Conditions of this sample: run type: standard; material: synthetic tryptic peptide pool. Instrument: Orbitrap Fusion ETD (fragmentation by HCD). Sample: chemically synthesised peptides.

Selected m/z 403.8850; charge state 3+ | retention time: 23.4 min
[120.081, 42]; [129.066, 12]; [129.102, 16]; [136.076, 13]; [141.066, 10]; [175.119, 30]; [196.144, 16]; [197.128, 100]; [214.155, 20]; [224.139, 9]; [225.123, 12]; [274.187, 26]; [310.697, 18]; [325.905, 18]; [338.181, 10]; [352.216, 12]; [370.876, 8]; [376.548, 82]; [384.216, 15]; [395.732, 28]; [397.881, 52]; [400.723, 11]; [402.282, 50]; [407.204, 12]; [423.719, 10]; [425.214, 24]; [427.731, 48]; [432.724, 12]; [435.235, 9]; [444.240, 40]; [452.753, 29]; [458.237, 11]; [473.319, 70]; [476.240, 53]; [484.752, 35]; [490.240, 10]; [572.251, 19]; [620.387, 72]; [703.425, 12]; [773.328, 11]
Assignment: QLNSM(+15.99)FAKVR
Assignment confidence: very high, 99%
Molecular formula: C52H88N16O15S; Error: -0.3 ppm; Explained intensity: 63%; Cleavages seen: 8 of 9; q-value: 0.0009; Observed mass: 1208.633 Da; Stretches of unproven order: Q1-L2
Matched peaks: y1 = 175.12 | y2 = 274.19 | y3 = 402.28 | y4 = 473.32 | y5 = 620.39 | y5++ = 310.70 | y6++ = 384.22 | y7++ = 427.73 | y8++ = 484.75 | y6-CH4SO = 703.43 | y6-CH4SO++ = 352.22 | y7-CH4SO++ = 395.73 | y8-CH4SO++ = 452.75 | y8-NH3++ = 476.24 | b2-H2O = 224.14 | b2-NH3 = 225.12 | b3-H2O = 338.18 | b4-H2O = 425.21 | b5-H2O = 572.25 | a2 = 214.16 | prec-H2O+++ = 397.88 | imm(F) = 120.08